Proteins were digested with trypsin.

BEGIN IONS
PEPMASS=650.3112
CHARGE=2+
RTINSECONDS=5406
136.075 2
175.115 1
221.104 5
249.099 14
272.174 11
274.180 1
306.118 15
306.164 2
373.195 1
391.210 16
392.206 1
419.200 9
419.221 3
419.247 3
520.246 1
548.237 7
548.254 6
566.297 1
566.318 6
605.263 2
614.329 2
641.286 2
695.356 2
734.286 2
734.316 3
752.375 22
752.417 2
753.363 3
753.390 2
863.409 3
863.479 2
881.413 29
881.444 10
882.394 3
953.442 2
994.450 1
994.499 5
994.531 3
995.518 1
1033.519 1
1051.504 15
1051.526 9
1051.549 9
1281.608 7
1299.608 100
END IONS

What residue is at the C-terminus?
R (arginine).

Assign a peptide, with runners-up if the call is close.
[Gln->pyro-Glu]-QHGIEGEFLMR (confidence 0.99)

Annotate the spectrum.
y1 +R = 175.115; y2 +M = 306.164; y3 +L = 419.247; y4 +F = 566.318; y5 +E = 695.356; y6 +G = 752.375; y7 +E = 881.413; y8 +I = 994.499; y9 +G = 1051.526; b2 +[Gln->pyro-Glu]-QH = 249.099; b3 +G = 306.118; b4 +I = 419.200; b5 +E = 548.254; b6 +G = 605.263; b7 +E = 734.316; b9 +FL = 994.450; y7-H2O = 863.409; y9-H2O = 1033.519; a2 = 221.104; a4 = 391.210; p = 1299.608

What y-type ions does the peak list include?
y1, y2, y3, y4, y5, y6, y7, y8 and y9.

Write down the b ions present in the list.
b2, b3, b4, b5, b6, b7 and b9.

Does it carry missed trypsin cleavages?
None were missed.

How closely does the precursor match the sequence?
Calculated m/z: 650.3112; error: +0.1 ppm.